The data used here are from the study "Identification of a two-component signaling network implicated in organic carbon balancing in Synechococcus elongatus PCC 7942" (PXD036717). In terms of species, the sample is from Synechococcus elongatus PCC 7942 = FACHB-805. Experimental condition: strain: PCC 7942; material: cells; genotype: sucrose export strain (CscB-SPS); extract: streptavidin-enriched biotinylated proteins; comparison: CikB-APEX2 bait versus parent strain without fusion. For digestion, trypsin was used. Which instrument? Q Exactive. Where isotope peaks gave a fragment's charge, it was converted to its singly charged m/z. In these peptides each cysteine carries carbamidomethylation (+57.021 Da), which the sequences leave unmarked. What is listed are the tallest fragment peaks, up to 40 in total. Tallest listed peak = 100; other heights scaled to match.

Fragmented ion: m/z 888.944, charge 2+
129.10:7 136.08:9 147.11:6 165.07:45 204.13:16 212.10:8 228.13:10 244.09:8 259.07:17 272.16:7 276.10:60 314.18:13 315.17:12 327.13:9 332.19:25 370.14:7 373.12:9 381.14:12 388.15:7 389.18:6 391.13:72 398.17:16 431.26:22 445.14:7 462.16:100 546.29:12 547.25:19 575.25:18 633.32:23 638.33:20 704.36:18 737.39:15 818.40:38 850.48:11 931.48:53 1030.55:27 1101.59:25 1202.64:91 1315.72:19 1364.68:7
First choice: M(ox)QDAITAVINASDVQGK 99%
Modifications: oxidation on M1
Calculated monoisotopic mass: 1775.8724 Da
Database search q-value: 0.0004
Protein: Allophycocyanin beta chain (apcB, P06113)
Protein positions: 1-17
Species: Synechococcus sp.
Fragment assignments:
129.10 7 y1-H2O
136.08 9 ?
147.11 6 y1
165.07 45 ?
204.13 16 y2
212.10 8 b2-CH4SO
228.13 10 IN internal
244.09 8 QD internal
259.07 17 b2-NH3
272.16 7 TAV internal
276.10 60 b2
314.18 13 y3-H2O
315.17 12 y3-NH3
327.13 9 b3-CH4SO
332.19 25 y3
370.14 7 ?
373.12 9 b3-H2O
381.14 12 ?
388.15 7 NASD internal
389.18 6 ?
391.13 72 b3
398.17 16 b4-CH4SO
431.26 22 y4
445.14 7 b4-NH3
462.16 100 b4
546.29 12 y5
547.25 19 a5
575.25 18 b5
633.32 23 y6
638.33 20 ?
704.36 18 y7
737.39 15 ?
818.40 38 y8
850.48 11 ?
931.48 53 y9
1030.55 27 y10
1101.59 25 y11
1202.64 91 y12
1315.72 19 y13
1364.68 7 ?